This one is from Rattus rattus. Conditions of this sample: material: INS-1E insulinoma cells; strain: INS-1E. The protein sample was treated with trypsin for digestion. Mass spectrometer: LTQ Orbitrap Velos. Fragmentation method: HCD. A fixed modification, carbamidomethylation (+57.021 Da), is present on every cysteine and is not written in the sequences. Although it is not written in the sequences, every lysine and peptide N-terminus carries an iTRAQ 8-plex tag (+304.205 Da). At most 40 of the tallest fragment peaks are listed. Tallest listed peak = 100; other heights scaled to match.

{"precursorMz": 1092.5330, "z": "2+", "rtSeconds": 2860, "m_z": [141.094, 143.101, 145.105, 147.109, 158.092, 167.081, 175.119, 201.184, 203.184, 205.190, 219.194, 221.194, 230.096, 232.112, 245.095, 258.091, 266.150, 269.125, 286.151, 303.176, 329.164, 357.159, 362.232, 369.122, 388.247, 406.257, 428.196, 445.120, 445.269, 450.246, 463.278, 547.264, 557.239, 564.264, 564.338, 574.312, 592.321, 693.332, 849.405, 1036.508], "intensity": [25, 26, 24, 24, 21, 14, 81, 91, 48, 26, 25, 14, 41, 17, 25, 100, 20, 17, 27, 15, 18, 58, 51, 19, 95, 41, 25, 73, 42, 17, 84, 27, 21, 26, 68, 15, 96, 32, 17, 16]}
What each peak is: b3 (592.321) | b2 (463.278) | y1 (175.119) | a3 (564.338) | int(PCV) (357.159) | b2-H2O (445.269) | b1 (406.257) | y5 (693.332) | y4-NH3 (547.264) | y2-NH3 (286.151) | int(PCVA) (428.196) | y1-NH3 (158.092) | int(PCVAE) (557.239) | b5 (849.405) | y3 (450.246) | y8 (1036.508) | b3-H2O (574.312) | y2 (303.176)
Interpretation: TGEPCVAELTEENFQR (prob. 99%)
Mods: only the fixed ones; Error: +2.0 ppm; Matched intensity: 46%; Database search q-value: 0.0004; Protein: ELKS/Rab6-interacting/CAST family member 1 (Erc1, Q811U3); Position in protein: 254-269; Order taken from the database: P4-C5, V6-E8, L9-E11, E12-N13